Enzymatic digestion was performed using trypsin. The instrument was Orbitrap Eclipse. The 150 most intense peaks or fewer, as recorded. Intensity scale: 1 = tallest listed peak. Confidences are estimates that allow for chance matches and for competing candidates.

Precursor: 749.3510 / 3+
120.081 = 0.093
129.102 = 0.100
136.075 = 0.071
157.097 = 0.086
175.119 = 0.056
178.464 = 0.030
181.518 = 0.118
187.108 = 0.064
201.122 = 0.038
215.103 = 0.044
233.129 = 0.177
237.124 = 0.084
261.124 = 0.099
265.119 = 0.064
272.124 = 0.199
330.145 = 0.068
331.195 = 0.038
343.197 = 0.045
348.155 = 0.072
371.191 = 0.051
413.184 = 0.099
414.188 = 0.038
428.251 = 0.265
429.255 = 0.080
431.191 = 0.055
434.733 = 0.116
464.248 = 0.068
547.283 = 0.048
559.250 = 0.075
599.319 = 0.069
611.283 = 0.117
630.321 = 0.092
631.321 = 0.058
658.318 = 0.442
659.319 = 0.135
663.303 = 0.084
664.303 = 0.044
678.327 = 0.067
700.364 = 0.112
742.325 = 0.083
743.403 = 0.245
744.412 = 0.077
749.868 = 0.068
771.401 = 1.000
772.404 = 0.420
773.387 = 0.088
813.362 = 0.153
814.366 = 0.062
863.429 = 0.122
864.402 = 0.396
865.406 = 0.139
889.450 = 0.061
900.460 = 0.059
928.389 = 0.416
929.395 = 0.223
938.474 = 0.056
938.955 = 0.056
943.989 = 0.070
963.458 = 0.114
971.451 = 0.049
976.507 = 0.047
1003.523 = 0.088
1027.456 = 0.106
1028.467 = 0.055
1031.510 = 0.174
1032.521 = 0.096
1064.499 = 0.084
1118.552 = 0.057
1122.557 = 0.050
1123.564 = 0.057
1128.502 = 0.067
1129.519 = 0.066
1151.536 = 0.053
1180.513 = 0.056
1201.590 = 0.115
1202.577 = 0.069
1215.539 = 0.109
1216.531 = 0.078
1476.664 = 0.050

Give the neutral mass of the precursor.
Computed: 2245.031 Da. Method: (m/z − 1.00728) × 3.

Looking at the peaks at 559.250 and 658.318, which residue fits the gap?
The match is valine (V): gap 99.068, residue mass 99.068.

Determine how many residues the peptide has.
Length: 20 residues.

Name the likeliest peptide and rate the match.
  RDETGVLPYSTVDAMM[+15.9949]TTSR (0.95)

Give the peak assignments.
internal-GV-CO at 129.102; immonium Y at 136.075; internal-GV at 157.097; y1 at 175.119; internal-VD-CO at 187.108; internal-TV at 201.122; internal-VD at 215.103; internal-PY-CO at 233.129; internal-PY at 261.124; internal-PYS-H2O at 330.145; internal-PYS at 348.155; b8++ at 434.733; y4 at 464.248; y5-CH4SO at 547.283; b5 at 559.250; y5 at 611.283; a6 at 630.321; a6 iso1 at 631.321; b6 at 658.318; b6 iso1 at 659.319; internal-PYSTVD at 663.303; internal-PYSTVD iso1 at 664.303; y6-CH4SO at 678.327; y6 at 742.325; a7 at 743.403; a7 iso1 at 744.412; b7 at 771.401; b7 iso1 at 772.404; y7 at 813.362; y7 iso1 at 814.366; y16-NH3++ at 864.402; y8 at 928.389; y8 iso1 at 929.395; y9-CH4SO at 963.458; a9 at 1003.523; y9 at 1027.456; y9 iso1 at 1028.467; b9 at 1031.510; b9 iso1 at 1032.521; b10 at 1118.552; y10 at 1128.502; y11-CH4SO at 1151.536; b11-H2O at 1201.590; b11-NH3 at 1202.577; y11 at 1215.539

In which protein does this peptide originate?
Cytochrome p450 superfamily protein (TGME49_315770, S8EQL7), residues 260 to 279.

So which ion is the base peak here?
You are looking at b7 at m/z 771.401, which corresponds to the first 7 residues (RDETGVL), charge 1+.